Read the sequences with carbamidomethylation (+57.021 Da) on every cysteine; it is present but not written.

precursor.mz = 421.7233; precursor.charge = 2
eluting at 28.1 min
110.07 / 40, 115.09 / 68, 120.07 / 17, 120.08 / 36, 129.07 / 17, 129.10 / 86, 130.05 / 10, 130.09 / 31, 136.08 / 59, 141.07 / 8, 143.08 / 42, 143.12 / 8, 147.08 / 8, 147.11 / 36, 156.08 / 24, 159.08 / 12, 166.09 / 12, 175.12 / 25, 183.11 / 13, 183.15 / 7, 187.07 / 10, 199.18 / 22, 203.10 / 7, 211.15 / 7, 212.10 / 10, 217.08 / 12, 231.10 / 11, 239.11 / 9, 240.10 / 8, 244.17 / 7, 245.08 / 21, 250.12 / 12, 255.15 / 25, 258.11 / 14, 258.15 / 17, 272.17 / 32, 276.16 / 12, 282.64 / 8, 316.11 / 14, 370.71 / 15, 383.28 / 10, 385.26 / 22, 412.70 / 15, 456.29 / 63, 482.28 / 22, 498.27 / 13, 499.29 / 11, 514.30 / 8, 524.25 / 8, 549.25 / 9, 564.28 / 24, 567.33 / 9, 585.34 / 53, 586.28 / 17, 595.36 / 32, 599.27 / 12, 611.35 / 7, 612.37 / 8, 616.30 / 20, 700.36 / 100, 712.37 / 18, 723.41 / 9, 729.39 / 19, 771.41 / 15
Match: AADEALPR (confidence 0.99)
PTMs: none | Chemical formula: C35H59N11O13 | Monoisotopic mass: 841.4294 Da | Precursor mass error: +3.2 ppm | Share of listed intensity explained: 36% | Bonds covered: 7 of 7 | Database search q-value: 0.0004 | Taxon: Danio rerio | Precursor neutral mass: 841.432 Da | Order not fixed by the main ion series: none
Marked peaks:
110.07 / 40 = ?, 115.09 / 68 = a2, 120.07 / 17 = ?, 120.08 / 36 = ?, 129.07 / 17 = ?, 129.10 / 86 = ?, 130.05 / 10 = ?, 130.09 / 31 = ?, 136.08 / 59 = ?, 141.07 / 8 = ?, 143.08 / 42 = b2, 143.12 / 8 = ?, 147.08 / 8 = ?, 147.11 / 36 = ?, 156.08 / 24 = ?, 159.08 / 12 = ?, 166.09 / 12 = ?, 175.12 / 25 = y1, 183.11 / 13 = ?, 183.15 / 7 = ?, 187.07 / 10 = ?, 199.18 / 22 = ?, 203.10 / 7 = ?, 211.15 / 7 = ?, 212.10 / 10 = ?, 217.08 / 12 = ?, 231.10 / 11 = ?, 239.11 / 9 = ?, 240.10 / 8 = b3-H2O, 244.17 / 7 = ?, 245.08 / 21 = ?, 250.12 / 12 = ?, 255.15 / 25 = y2-NH3, 258.11 / 14 = b3, 258.15 / 17 = ?, 272.17 / 32 = y2, 276.16 / 12 = ?, 282.64 / 8 = ?, 316.11 / 14 = internal-ADE, 370.71 / 15 = ?, 383.28 / 10 = ?, 385.26 / 22 = y3, 412.70 / 15 = ?, 456.29 / 63 = y4, 482.28 / 22 = ?, 498.27 / 13 = ?, 499.29 / 11 = ?, 514.30 / 8 = ?, 524.25 / 8 = ?, 549.25 / 9 = ?, 564.28 / 24 = ?, 567.33 / 9 = y5-H2O, 585.34 / 53 = y5, 586.28 / 17 = ?, 595.36 / 32 = ?, 599.27 / 12 = ?, 611.35 / 7 = ?, 612.37 / 8 = ?, 616.30 / 20 = ?, 700.36 / 100 = y6, 712.37 / 18 = ?, 723.41 / 9 = ?, 729.39 / 19 = ?, 771.41 / 15 = y7

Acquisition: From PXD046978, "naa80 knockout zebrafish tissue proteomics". Species of origin: Danio rerio. The sample: material: gut; genotype: wild type. For digestion, trypsin was used. Fragment spectra were generated by HCD and measured on Orbitrap Exploris 480.